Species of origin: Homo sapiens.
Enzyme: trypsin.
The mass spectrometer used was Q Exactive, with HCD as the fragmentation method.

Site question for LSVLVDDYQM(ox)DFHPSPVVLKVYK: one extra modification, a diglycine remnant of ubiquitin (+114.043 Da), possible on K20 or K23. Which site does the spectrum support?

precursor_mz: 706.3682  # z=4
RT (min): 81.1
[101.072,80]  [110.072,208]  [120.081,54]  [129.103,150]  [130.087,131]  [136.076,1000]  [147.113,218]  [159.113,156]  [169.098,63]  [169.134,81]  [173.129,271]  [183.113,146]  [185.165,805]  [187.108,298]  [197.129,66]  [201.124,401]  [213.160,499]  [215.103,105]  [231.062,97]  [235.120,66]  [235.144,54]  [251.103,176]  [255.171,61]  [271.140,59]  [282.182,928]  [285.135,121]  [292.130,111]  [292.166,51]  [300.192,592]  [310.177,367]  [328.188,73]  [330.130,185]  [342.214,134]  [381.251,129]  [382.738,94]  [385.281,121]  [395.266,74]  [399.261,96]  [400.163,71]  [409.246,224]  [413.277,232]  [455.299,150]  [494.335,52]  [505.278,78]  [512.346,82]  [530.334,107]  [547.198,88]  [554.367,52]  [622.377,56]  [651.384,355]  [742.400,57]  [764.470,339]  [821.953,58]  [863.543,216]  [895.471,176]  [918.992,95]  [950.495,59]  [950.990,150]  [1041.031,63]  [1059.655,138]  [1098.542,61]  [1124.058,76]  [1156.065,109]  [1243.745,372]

It is K20, and not K23, that fits y(1) at 147.113, y(2) at 310.177 and y(3) at 409.246. LSVLVDDYQM(ox)DFHPSPVVLK(gg)VYK, modified at K20.

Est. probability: 0.99
Ions assigned:
* 136.076 = Imm-Y
* 282.182 = b(3)-H2O
* 185.165 = internal VL-CO
* 300.192 = b(3)
* 213.160 = internal VL
* 201.124 = b(2)
* 1243.745 = y(10)
* 310.177 = y(2)
* 651.384 = y(4)
* 764.470 = y(5)
* 187.108 = internal SV
* 173.129 = a(2)
* 413.277 = b(4)
* 409.246 = y(3)
* 147.113 = y(1)
* 863.543 = y(6)
* 110.072 = Imm-H
* 330.130 = internal VDD
* 895.471 = y(14)(2+)
* 159.113 = internal SV-CO
* 129.103 = y(1)-H2O
* 950.990 = y(15)-NH3(2+)
* 455.299 = internal VLK(gg)
* 183.113 = b(2)-H2O
* 1059.655 = y(8)
* 342.214 = internal K(gg)V
* 130.087 = y(1)-NH3
* 285.135 = internal FH
* 385.281 = a(4)
* 292.130 = internal YQ
* 1156.065 = y(18)(2+)
* 530.334 = y(8)(2+)
* 215.103 = internal VD
* 231.062 = internal DD
* 399.261 = internal SVLV
* 382.738 = y(5)(2+)
* 547.198 = internal M(ox)DFH
* 512.346 = b(5)
* 169.134 = internal PV-CO
* 101.072 = Imm-Q
* 505.278 = internal K(gg)VY
* 1124.058 = y(18)-CH4SO(2+)
* 395.266 = b(4)-H2O
* 328.188 = internal LVD
* 400.163 = internal DFH
* 197.129 = internal PV
* 235.120 = internal HP
* 1041.031 = y(16)(2+)
* 169.098 = internal SV-H2O
* 1098.542 = y(17)(2+)
* 950.495 = y(15)-H2O(2+)
* 821.953 = y(13)(2+)
* 742.400 = b(7)
* 622.377 = y(10)(2+)
* 120.081 = Imm-F
* 554.367 = internal VVLK(gg)
* 494.335 = b(5)-H2O
* 292.166 = y(2)-H2O